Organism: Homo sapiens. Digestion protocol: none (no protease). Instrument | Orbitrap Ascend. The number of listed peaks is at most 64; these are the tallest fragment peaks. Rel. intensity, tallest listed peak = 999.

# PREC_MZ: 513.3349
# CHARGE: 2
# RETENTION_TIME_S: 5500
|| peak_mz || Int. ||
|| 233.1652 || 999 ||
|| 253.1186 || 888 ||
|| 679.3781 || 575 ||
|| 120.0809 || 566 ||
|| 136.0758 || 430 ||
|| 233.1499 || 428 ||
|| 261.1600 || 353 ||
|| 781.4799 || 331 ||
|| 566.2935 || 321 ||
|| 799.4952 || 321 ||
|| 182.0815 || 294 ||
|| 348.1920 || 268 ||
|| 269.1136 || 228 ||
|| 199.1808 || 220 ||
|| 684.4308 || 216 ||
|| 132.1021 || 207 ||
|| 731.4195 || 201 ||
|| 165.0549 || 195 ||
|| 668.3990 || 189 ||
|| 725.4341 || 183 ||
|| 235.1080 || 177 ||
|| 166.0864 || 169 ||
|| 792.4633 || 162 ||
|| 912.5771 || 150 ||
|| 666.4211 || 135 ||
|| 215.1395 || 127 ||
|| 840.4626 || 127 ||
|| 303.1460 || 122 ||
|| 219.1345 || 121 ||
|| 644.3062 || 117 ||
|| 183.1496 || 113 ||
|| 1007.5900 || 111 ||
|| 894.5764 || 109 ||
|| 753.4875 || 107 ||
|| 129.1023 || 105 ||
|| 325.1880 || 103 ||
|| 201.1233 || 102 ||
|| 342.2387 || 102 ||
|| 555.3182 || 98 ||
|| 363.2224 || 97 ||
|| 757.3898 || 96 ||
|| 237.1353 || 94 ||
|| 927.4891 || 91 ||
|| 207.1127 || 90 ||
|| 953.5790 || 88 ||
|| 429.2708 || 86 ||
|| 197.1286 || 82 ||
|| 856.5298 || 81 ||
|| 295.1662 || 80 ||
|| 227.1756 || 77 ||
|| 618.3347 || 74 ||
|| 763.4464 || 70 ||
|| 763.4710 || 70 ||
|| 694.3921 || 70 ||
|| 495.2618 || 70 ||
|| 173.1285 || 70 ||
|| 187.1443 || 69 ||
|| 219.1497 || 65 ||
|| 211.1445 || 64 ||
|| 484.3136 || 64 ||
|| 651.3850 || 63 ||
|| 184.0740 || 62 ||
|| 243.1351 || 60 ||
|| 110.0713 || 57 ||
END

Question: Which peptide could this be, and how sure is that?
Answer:
* ILKEISPLL	firm

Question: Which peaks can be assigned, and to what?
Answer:
mz,ion
132.1021,y1
199.1808,a2
227.1756,b2
342.2387,y3
429.2708,y4
484.3136,b4
666.4211,b6-18
684.4308,b6
753.4875,a7
763.4710,b7-18
781.4799,b7
799.4952,y7
912.5771,y8

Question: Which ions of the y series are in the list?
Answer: y1, y3, y4, y7 and y8.

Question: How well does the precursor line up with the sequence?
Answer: The deviation from the calculated m/z of 513.3339 is +2.0 ppm.

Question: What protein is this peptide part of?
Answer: Short transient receptor potential channel 4-associated protein (TRPC4AP, Q8TEL6), residues 97 to 105.

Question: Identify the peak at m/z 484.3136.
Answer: The annotation at m/z 484.3136 is b4, which stands for the first 4 residues (ILKE), charge 1+.